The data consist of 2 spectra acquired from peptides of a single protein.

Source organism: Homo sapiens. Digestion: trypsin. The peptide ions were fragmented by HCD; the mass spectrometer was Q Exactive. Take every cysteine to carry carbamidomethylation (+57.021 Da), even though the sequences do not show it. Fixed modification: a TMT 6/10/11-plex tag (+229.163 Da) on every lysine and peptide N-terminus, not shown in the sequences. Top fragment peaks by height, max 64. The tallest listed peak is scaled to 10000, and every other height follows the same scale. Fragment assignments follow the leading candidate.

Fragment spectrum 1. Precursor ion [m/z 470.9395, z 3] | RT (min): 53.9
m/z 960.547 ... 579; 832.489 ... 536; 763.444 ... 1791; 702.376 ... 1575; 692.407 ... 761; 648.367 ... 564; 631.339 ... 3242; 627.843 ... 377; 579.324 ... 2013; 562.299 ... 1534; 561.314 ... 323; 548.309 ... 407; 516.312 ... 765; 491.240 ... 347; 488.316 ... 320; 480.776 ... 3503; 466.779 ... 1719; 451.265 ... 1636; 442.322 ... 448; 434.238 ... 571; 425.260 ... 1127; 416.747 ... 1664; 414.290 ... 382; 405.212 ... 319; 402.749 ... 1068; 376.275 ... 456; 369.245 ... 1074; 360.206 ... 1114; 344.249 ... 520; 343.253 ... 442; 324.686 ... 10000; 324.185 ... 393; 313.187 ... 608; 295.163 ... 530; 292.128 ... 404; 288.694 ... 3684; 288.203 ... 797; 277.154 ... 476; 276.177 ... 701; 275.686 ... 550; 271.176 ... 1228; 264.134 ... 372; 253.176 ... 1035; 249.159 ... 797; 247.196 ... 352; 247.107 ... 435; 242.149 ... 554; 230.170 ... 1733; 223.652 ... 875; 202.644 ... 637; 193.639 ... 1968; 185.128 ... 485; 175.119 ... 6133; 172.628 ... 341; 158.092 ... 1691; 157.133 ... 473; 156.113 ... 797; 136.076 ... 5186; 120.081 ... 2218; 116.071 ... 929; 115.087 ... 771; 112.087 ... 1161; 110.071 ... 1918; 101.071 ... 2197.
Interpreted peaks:
m/z 175.12: y1
m/z 288.20: y2
m/z 451.27: y3
m/z 579.32: y4
m/z 692.41: y5
m/z 763.44: y6
m/z 193.64: b1++
m/z 648.37: b3
m/z 324.69: b3++
m/z 360.21: b4++
m/z 832.49: b5
m/z 416.75: b5++
m/z 960.55: b6
m/z 480.78: b6++
m/z 158.09: y1-NH3
m/z 271.18: y2-NH3
m/z 434.24: y3-NH3
m/z 561.31: y4-H2O
m/z 516.31: b2-NH3
m/z 631.34: b3-NH3
m/z 702.38: b4-NH3
m/z 157.13: AL-CO internal
m/z 185.13: AL internal
m/z 242.15: LQ internal
m/z 249.16: YL-CO internal
m/z 264.13: QY-CO internal
m/z 277.15: YL internal
m/z 292.13: QY internal
m/z 313.19: ALQ internal
m/z 405.21: LQY internal
m/z 101.07: immonium Q
m/z 112.09: immonium R-NH3
m/z 120.08: immonium F
m/z 136.08: immonium Y
m/z 230.17: cleaved tag
Peptide candidates:
#1 RFN[Deamidated]ALQYLR: 98%

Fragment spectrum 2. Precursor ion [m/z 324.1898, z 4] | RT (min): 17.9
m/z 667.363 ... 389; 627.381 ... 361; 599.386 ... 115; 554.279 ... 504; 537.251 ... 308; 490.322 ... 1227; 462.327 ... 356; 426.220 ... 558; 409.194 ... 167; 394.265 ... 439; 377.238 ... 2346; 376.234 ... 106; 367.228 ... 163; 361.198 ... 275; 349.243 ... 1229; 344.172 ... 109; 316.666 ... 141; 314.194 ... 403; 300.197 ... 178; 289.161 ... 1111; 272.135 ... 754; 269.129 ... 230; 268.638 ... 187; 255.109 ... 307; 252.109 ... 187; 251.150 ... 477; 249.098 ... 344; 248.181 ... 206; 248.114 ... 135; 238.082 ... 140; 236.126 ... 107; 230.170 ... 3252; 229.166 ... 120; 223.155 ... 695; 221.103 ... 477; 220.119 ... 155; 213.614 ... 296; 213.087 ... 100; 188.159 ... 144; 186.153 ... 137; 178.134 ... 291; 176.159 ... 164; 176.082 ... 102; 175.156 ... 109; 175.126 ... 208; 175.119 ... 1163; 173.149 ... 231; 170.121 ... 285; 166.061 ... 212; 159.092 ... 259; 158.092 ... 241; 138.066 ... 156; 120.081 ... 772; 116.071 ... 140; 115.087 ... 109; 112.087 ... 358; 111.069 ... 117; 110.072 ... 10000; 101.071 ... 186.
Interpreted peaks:
m/z 175.12: y1
m/z 289.16: y2
m/z 426.22: y3
m/z 213.61: y3++
m/z 554.28: y4
m/z 667.36: y5
m/z 377.24: b1
m/z 490.32: b2
m/z 627.38: b3
m/z 314.19: b3++
m/z 158.09: y1-NH3
m/z 272.14: y2-NH3
m/z 409.19: y3-NH3
m/z 537.25: y4-NH3
m/z 269.13: y4-NH3++
m/z 349.24: a1
m/z 462.33: a2
m/z 599.39: a3
m/z 223.16: IH-CO internal
m/z 251.15: IH internal
m/z 252.11: HN internal
m/z 101.07: immonium Q
m/z 110.07: immonium H
m/z 112.09: immonium R-NH3
m/z 120.08: immonium F
m/z 230.17: cleaved tag
Peptide candidates:
#1 FIHLQHNR: 99%

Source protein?
Lumican (LUM, P51884).

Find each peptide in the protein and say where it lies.
FIHLQHNR (163-170), RFNALQYLR (227-235).

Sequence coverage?
5%, that is 17 of 338 residues.